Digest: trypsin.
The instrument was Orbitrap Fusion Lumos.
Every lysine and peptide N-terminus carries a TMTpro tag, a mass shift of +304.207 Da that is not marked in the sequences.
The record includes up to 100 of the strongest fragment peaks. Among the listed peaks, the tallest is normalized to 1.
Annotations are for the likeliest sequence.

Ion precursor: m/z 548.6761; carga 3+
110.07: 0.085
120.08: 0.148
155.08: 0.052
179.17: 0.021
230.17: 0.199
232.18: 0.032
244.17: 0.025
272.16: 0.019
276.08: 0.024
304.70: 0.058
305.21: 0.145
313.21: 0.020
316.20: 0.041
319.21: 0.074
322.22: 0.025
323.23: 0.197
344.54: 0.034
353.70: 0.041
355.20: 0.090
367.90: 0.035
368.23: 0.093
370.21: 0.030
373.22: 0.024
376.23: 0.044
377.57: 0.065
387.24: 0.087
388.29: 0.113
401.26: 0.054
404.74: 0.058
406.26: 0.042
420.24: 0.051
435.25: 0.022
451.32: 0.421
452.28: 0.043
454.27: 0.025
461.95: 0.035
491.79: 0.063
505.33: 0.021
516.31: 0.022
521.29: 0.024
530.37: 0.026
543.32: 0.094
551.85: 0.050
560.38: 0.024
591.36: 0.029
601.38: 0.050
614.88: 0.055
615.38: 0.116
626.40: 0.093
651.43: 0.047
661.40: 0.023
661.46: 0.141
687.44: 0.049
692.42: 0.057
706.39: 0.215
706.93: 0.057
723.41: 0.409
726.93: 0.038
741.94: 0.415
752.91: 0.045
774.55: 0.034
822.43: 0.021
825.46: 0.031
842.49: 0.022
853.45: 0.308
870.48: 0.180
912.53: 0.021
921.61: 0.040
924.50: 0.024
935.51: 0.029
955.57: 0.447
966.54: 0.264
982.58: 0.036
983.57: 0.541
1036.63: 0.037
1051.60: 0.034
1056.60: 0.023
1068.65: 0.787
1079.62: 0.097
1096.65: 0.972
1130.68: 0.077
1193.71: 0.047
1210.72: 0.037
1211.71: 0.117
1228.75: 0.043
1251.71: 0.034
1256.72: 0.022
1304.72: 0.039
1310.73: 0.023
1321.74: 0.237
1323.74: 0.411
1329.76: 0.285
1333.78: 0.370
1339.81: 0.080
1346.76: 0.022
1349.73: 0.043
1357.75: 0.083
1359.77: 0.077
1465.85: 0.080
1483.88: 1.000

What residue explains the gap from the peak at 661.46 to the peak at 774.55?
Measured gap 113.09 versus residue mass 113.08: a match to leucine or isoleucine (L/I).

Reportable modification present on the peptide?
None.

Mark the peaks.
451.32 → y1+ +K
661.46 → y3+ +LP
774.55 → y4+ +L
921.61 → y5+ +F
1036.63 → y6+ +D
452.28 → b1+ +F
304.70 → b2++ +R
723.41 → b3+ +D
870.48 → b4+ +F
983.57 → b5+ +L
1096.65 → b6+ +L
1193.71 → b7+ +P
530.37 → y2-H2O+
591.36 → b2-NH3+
706.39 → b3-NH3+
353.70 → b3-NH3++
853.45 → b4-NH3+
966.54 → b5-NH3+
1079.62 → b6-NH3+
842.49 → a4+
955.57 → a5+
1068.65 → a6+
120.08 → imm F
305.21 → intact tag

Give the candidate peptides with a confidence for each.
FRDFLLPK
Estimated confidence: 0.99

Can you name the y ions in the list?
y1, y3, y4, y5 and y6.